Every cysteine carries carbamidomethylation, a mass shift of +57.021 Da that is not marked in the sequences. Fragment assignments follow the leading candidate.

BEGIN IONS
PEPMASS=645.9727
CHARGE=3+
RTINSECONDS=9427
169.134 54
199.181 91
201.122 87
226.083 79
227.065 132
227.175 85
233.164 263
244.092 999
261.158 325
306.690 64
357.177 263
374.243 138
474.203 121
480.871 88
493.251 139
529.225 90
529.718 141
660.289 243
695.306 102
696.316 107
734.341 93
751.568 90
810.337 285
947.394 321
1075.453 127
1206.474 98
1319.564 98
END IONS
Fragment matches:
m/z 199.181: int LL-CO
m/z 226.083: b2-H2O
m/z 227.065: b2-NH3
m/z 227.175: int LL
m/z 233.164: int LF-CO
m/z 244.092: b2
m/z 261.158: int LF
m/z 357.177: b3
m/z 374.243: int LLF
m/z 474.203: y8 2+
m/z 493.251: y4
m/z 529.225: y9-H2O 2+
m/z 529.718: y9-NH3 2+
m/z 660.289: y11 2+
m/z 695.306: y6
m/z 810.337: y7
m/z 947.394: y8
m/z 1075.453: y9
m/z 1206.474: y10
m/z 1319.564: y11
Hits:
1. DQLLFLMQHDSDGFNR: 0.99
Molecular formula: C84H126N24O27S | Theoretical neutral mass: 1934.8945 Da | Precursor mass error: +0.9 ppm | Explained intensity: 88% | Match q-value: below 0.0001 | Taxon: Pseudomonas aeruginosa | Measured neutral mass: 1934.896 Da | Residues the ladder does not order: D1-Q2, L4-F5, S11-D12, G13-R16

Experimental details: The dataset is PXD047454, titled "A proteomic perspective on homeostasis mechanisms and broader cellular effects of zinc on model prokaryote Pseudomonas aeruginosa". Source species: Pseudomonas aeruginosa PAO1. Sample details: material: cells; medium: M9 minimal medium; time: 16 h (mid-log phase). The protease here was trypsin. Which instrument? Q Exactive.